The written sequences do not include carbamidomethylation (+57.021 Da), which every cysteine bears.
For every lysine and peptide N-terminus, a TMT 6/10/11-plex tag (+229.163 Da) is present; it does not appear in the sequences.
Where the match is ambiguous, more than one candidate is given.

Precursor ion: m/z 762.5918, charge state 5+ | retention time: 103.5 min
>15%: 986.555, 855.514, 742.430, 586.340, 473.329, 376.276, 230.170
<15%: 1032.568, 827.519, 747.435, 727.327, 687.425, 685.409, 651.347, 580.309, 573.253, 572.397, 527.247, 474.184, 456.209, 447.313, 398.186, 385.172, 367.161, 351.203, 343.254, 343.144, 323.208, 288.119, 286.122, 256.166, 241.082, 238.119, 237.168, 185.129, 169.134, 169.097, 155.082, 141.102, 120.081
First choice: IQDVGLMPMGGMVPGPVSAAAPASEAAEEEDVPK
Assignment confidence: 0.90
Mods: only the fixed ones; Calculated mass: 3807.9139 Da; Matched intensity: 80%; Backbone bonds with an ion: 10 of 33
Marked peaks:
376.276	y1+
473.329	y2+
237.168	y2++
572.397	y3+
687.425	y4+
343.254	b1+
586.340	b3+
685.409	b4+
742.430	b5+
855.514	b6+
986.555	b7+
827.519	a6+
141.102	internal-AP-CO
155.082	internal-PG
169.097	internal-AP
286.122	internal-PMG
288.119	internal-ASE
343.144	internal-PMGG
351.203	internal-VPGP
385.172	internal-PASE
456.209	internal-PASEA
474.184	internal-PMGGM
527.247	internal-PASEAA
573.253	internal-PMGGMV
230.170	intact tag

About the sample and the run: This one is from Mus musculus. Conditions of this sample: material: liver. The sample was digested using trypsin. Acquisition was done on Q Exactive HF.